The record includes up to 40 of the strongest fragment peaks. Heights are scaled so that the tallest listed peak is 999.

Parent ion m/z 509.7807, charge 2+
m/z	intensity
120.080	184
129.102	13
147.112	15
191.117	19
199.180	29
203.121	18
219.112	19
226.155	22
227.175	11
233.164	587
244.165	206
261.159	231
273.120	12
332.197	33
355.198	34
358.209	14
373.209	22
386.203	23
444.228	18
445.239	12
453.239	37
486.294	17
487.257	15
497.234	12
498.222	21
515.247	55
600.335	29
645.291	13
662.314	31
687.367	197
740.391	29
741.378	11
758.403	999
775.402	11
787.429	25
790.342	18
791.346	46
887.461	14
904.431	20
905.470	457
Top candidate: IFASNLEPK
P(correct): 99%
Elemental formula: C47H75N11O14 | Intensity explained: 90% | Bond coverage: 8 of 8 | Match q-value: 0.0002 | Stretches of unproven order: none
Fragment matches: 147.11 y1; 244.17 y2; 373.21 y3; 486.29 y4; 600.34 y5; 687.37 y6; 758.40 y7; 905.47 y8; 453.24 y8²⁺; 261.16 b2; 332.20 b3; 775.40 b7; 129.10 y1-H2O; 226.16 y2-H2O; 355.20 y3-H2O; 740.39 y7-H2O; 741.38 y7-NH3; 887.46 y8-H2O; 233.16 a2; 191.12 internal-FA-CO; 219.11 internal-FA; 273.12 internal-ASN; 386.20 internal-ASNL; 120.08 imm. F

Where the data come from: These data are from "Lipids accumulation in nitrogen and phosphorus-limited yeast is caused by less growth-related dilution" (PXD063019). Species listed for the study: Yarrowia lipolytica and Rhodotorula toruloides. Conditions of this sample: strain: IFO0880; material: cells; method: label-free data-dependent acquisition, Orbitrap Fusion Lumos. enzyme=trypsin. Method used for fragmentation: HCD.